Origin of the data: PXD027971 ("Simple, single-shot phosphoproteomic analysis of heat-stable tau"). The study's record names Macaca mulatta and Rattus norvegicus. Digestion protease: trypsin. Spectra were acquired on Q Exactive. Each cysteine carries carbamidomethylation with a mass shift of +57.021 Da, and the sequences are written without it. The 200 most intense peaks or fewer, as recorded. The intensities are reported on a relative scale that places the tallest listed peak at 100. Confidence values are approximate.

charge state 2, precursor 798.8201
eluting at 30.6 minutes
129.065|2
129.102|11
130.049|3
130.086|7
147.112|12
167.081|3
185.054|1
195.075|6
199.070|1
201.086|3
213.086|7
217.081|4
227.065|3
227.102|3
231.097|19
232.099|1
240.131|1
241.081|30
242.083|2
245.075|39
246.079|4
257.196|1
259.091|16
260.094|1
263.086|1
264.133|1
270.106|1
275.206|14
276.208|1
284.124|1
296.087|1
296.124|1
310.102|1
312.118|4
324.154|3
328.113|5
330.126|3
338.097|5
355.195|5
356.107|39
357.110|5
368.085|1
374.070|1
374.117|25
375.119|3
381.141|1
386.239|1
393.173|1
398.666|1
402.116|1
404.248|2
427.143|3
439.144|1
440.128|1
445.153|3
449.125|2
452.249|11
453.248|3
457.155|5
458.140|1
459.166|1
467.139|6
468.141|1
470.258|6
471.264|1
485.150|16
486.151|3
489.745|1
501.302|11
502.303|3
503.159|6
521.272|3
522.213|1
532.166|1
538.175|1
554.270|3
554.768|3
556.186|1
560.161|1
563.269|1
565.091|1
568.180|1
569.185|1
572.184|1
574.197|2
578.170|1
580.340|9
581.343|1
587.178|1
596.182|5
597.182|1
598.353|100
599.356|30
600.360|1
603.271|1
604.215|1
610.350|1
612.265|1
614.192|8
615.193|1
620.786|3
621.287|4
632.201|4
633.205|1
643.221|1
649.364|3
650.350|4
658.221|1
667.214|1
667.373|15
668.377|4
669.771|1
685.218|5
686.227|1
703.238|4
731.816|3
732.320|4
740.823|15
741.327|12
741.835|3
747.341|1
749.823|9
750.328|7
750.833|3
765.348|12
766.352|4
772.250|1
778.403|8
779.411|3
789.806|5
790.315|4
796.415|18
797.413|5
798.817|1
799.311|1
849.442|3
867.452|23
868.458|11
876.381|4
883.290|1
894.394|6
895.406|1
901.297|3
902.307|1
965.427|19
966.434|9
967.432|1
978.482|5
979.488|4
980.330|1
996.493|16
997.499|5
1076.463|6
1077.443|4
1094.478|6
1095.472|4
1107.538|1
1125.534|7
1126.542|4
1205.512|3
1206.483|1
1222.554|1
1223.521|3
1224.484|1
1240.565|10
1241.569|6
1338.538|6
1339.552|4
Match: EEDEEAES(+79.97)PPEKK
Est. probability: 99%
Not ruled out: n/a
Molecular formula: C62H98N15O32P
Theoretical neutral mass: 1595.6240 Da
Matched intensity: 80%
Cleavages seen: 11 of 12
Measured neutral mass: 1595.626 Da
Residues the ladder does not order: none
Peak assignments:
129.102 y1-H2O+
130.086 y1-NH3+
147.112 y1+
201.086 internal-EA
217.081 internal-ED-CO
227.065 internal-ED-H2O
227.102 internal-PE
231.097 a2+
232.099 a2+ isotope
241.081 b2-H2O+
242.083 b2-H2O+ isotope
245.075 internal-ED
246.079 internal-ED isotope
257.196 y2-H2O+
259.091 b2+
260.094 b2+ isotope
275.206 y2+
276.208 y2+ isotope
312.118 internal-EEA-H2O
324.154 internal-PPE
330.126 internal-EEA
355.195 internal-PEK
356.107 b3-H2O+
357.110 b3-H2O+ isotope
368.085 internal-AES(+79.97)
374.117 b3+
375.119 b3+ isotope
386.239 y3-H2O+
404.248 y3+
445.153 internal-DEEA
452.249 internal-PPEK
453.248 internal-PPEK isotope
485.150 b4-H2O+
486.151 b4-H2O+ isotope
501.302 y4+
502.303 y4+ isotope
503.159 b4+
563.269 y10-H3PO4++
580.340 y5-H2O+
581.343 y5-H2O+ isotope
598.353 y5+
599.356 y5+ isotope
600.360 y5+ 2nd isotope
612.265 y10++
614.192 b5-H2O+
615.193 b5-H2O+ isotope
620.786 y11-H3PO4++
621.287 y11-H3PO4++ isotope
632.201 b5+
633.205 b5+ isotope
667.373 y6-H3PO4+
668.377 y6-H3PO4+ isotope
669.771 y11++
703.238 b6+
747.341 y6-H2O+
749.823 precursor-H3PO4++
750.328 precursor-H3PO4++ isotope
750.833 precursor-H3PO4++ 2nd isotope
765.348 y6+
766.352 y6+ isotope
789.806 precursor-H2O++
790.315 precursor-H2O++ isotope
796.415 y7-H3PO4+
797.413 y7-H3PO4+ isotope
798.817 precursor++
867.452 y8-H3PO4+
868.458 y8-H3PO4+ isotope
876.381 y7-H2O+
894.394 y7+
895.406 y7+ isotope
901.297 b8-H3PO4+
902.307 b8-H3PO4+ isotope
965.427 y8+
966.434 y8+ isotope
967.432 y8+ 2nd isotope
996.493 y9-H3PO4+
997.499 y9-H3PO4+ isotope
1076.463 y9-H2O+
1077.443 y9-NH3+
1094.478 y9+
1095.472 y9+ isotope
1125.534 y10-H3PO4+
1126.542 y10-H3PO4+ isotope
1205.512 y10-H2O+
1206.483 y10-NH3+
1223.521 y10+
1240.565 y11-H3PO4+
1241.569 y11-H3PO4+ isotope
1338.538 y11+
1339.552 y11+ isotope